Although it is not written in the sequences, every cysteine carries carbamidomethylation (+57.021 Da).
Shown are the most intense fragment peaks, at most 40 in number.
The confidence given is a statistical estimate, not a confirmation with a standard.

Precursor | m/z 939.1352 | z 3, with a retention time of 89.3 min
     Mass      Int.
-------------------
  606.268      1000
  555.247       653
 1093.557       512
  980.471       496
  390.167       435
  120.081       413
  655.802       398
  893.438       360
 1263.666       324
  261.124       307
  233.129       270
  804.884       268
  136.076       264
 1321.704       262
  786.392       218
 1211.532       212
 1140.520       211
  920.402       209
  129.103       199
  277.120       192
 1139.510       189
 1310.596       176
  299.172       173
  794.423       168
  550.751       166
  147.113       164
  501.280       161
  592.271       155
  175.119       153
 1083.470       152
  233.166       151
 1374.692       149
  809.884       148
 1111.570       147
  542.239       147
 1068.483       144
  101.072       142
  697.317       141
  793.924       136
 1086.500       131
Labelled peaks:
  147.113 y1 +K
  697.317 y6
  893.438 y8 +PV
  980.471 y9 +S
  1093.557 y10 +I
  1263.666 y12 +GI
  920.402 b8
  1083.470 b9 +Y
  542.239 b9++
  1211.532 b10 +Q
  606.268 b10++
  1310.596 b11 +V
  655.802 b11++
  804.884 b14++ +IQG
  129.103 y1-H2O
  1374.692 y13-NH3
  793.924 y15-NH3++
  299.172 int IQG
  101.072 Q immonium
  136.076 Y immonium
  794.423 y15-NH3++ isotope
Sequence: DHLHQTGMYQVIQGIISPVNDTYGK at M+1
Est. probability: 90%
Modified residues: none; Molecular formula: C124H192N34O39S; Monoisotopic mass: 2813.3807 Da; Bond coverage: 11 of 24; Protein: Nicotinamide/nicotinic acid mononucleotide adenylyltransferase 3 (NMNAT3, Q96T66); Location: 31-55; Species: Homo sapiens; Order not fixed by the main ion series: D1-M8, I12-Q13, P18-V19, N20-G24

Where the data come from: The sample was taken from Homo sapiens. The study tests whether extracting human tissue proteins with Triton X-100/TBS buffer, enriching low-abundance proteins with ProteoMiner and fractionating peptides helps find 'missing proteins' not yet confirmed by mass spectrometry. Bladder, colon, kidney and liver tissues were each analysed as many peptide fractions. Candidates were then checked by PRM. Sample details: material: kidney tissue; method: LC-MS/MS, Q Exactive HF. Cleaved with trypsin. Dissociation method: HCD.